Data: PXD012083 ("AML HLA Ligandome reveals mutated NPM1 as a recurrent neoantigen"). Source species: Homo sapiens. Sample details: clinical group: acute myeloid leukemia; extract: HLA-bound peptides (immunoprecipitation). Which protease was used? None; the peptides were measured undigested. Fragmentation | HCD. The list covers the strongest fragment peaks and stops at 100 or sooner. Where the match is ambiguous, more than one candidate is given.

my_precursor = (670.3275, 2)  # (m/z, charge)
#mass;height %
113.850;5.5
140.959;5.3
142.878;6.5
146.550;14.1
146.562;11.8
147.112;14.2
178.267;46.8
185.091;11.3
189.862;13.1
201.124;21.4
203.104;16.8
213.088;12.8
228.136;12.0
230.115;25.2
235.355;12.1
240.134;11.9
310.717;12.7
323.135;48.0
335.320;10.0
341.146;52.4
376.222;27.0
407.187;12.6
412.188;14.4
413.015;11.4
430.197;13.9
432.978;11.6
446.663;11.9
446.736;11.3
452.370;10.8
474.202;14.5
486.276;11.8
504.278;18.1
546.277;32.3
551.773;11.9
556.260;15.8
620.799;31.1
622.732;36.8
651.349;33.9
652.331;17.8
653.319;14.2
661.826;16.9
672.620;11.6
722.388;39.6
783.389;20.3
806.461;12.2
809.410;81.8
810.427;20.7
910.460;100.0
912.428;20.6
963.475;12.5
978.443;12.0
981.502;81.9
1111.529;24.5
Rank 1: ETQATSAFQTQK
ID confidence: near certain
Theoretical neutral mass: 1338.6416 Da
Error: -0.8 ppm
Matched intensity: 52%
Cleavages seen: 8 of 11
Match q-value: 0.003
Observed mass: 1338.640 Da
Annotated peaks: y(1) (147.11) | a(2) (203.10) | b(2)-H2O (213.09) | internal-TQ (230.12) | b(3)-H2O (341.15) | y(3) (376.22) | b(4)-H2O (412.19) | b(4) (430.20) | y(8)-H2O^2 (446.74) | y(4)-H2O (486.28) | y(4) (504.28) | y(10)-H2O^2 (546.28) | y(5) (651.35) | p-NH3^2 (661.83) | y(6) (722.39) | y(7) (809.41) | y(8) (910.46) | y(9)-H2O (963.48) | y(9) (981.50)